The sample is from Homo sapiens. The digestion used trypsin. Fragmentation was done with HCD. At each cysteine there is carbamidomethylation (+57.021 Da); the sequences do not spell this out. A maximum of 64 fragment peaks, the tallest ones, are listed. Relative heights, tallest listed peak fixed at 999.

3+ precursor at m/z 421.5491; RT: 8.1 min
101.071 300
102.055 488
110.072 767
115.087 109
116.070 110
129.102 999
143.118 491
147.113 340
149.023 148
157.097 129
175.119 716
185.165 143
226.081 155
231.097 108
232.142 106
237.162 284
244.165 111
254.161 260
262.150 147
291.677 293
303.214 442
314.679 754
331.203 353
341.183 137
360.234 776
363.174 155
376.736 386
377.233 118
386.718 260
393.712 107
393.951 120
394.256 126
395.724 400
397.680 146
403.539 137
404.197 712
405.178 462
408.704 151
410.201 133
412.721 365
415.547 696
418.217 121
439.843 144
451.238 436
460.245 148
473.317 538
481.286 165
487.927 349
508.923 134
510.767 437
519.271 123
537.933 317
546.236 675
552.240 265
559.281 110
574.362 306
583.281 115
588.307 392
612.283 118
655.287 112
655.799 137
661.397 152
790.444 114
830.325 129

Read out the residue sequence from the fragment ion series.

The precursor at m/z 421.5491 with charge 3+ has a neutral mass of 1261.625 Da.

y ions, from the C-terminus, starting at water plus a proton (19.018):
y1 147.113: +128.095 = K
y2 303.214: +156.101 = R
y3 360.234: +57.020 = G
y4 473.317: +113.083 = L/I
y5 574.362: +101.045 = T
y6 661.397: +87.035 = S
y7 790.444: +129.047 = E
Step from the last y ion to MH+: 472.19 = an unresolved gap

Together the steps give (472.19 Da)ESTLGRK, with each open stretch written as its mass. Mass does not tell L from I, so L stands for either.

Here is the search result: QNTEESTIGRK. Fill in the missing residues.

Gap 472.19 -> QNTE (472.192)
Calculated mass 1261.626 Da; observed 1261.625 Da.

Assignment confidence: 99%
Ions assigned:
101.071,a1
102.055,E immonium
129.102,y1-18
147.113,y1
226.081,b2-17
237.162,y4^2
303.214,y2
331.203,y6^2
360.234,y3
386.718,y7-18^2
395.724,y7^2
415.547,parent-18^3
451.238,y8-18^2
460.245,y8^2
473.317,y4
510.767,y9^2
559.281,y10-17^2
574.362,y5
661.397,y6
790.444,y7